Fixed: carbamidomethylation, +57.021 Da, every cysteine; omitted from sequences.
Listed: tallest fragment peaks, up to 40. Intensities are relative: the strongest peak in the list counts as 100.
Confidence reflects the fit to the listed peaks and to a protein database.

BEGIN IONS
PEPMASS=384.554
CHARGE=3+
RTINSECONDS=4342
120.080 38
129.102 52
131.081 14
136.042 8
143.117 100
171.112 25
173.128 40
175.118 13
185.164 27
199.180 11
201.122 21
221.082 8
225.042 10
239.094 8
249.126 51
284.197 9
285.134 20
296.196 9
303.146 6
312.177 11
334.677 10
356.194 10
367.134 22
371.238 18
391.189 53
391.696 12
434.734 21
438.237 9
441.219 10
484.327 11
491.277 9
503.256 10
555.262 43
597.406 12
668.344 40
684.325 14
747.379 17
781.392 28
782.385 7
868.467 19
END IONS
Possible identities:
* GILSLINEHR [99%]
Modified residues: none; Formula: C50H86N16O15; Calculated monoisotopic mass: 1150.6459 Da; Intensity explained: 36%; Bond coverage: 7 of 9; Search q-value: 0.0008; Order not shown by the fragments: G1-I2, S4-L5
Fragment assignments: 143.12 a2; 171.11 b2; 175.12 y1; 284.20 b3; 312.18 y2; 334.68 y5^2; 434.73 y7^2; 441.22 y3; 491.28 y8^2; 555.26 y4; 668.34 y5; 868.47 y7

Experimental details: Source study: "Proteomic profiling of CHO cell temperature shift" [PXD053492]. The sample was taken from Cricetulus griseus. The sample: strain: CHO-K1 (monoclonal antibody producing); material: cells; medium: SFM-II; treatment: temperature shift to 31 °C. Digestion enzyme: trypsin. Instrument = Orbitrap Eclipse; fragmentation = HCD.